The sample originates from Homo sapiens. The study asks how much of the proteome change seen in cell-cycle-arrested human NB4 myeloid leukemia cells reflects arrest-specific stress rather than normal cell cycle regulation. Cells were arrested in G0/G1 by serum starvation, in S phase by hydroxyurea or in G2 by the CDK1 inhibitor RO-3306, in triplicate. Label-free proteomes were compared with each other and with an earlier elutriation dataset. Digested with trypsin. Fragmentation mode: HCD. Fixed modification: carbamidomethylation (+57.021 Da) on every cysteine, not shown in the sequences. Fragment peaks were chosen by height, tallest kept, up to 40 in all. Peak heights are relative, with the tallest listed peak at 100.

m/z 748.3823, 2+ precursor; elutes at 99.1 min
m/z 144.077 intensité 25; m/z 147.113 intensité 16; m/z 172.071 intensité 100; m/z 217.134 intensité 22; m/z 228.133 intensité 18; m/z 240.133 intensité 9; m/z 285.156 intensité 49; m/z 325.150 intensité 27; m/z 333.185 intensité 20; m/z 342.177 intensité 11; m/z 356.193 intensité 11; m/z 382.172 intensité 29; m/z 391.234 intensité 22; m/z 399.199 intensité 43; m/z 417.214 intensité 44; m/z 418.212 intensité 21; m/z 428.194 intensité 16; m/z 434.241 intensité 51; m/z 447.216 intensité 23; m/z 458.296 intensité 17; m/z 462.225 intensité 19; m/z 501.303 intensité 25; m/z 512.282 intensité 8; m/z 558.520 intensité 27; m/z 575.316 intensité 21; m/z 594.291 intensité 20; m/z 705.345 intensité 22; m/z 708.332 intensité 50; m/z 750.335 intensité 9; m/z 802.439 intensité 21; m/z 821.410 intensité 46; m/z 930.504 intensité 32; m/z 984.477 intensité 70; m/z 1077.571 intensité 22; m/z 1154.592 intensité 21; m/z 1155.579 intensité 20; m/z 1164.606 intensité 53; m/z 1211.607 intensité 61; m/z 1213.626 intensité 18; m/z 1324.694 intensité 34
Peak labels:
147.113  y1 +K
447.216  y4 +NAD
594.291  y5 +F
708.332  y6 +N
821.410  y7 +I
984.477  y8 +Y
1154.592  y10 +GL
1211.607  y11 +G
1324.694  y12 +L
172.071  b1 +[Carbamyl]-Q
285.156  b2 +L
342.177  b3 +G
399.199  b4 +G
512.282  b5 +L
325.150  b3-NH3
382.172  b4-NH3
144.077  a1
228.133  internal-IN
Best candidate: [Carbamyl]-QLGGLYINFNADK
Probability correct: 0.99
Mods: carbamylation on the N-terminus; Molecular formula: C67H102N18O21; Calculated monoisotopic mass: 1494.7467 Da; Precursor neutral mass: 1494.750 Da; Order taken from the database: N10-D12